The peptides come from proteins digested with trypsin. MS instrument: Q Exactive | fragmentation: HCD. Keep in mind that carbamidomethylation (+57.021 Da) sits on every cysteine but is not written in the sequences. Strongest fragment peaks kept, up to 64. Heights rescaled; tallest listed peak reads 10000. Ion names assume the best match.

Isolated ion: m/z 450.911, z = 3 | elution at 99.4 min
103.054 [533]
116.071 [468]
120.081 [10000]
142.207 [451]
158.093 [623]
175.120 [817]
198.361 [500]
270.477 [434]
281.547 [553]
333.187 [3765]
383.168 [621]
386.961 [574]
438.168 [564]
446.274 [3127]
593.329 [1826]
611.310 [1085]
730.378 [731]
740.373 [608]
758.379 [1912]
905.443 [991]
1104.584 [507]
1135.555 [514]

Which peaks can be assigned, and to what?
y1 +R 175.120, y3 +TG 333.187, y4 +L 446.274, y5 +F 593.329, b5 611.310, b6 +F 758.379, b7 +F 905.443, y1-NH3 158.093, b3-H2O 383.168, b6-H2O 740.373, F immonium 120.081

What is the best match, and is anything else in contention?
EDRPLFFLTGR
Certainty: 99%

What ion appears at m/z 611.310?
The ion observed at m/z 611.310 is b5. It represents the first 5 residues (EDRPL), charge 1+.

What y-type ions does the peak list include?
y1, y3, y4 and y5.

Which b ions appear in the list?
b5, b6 and b7.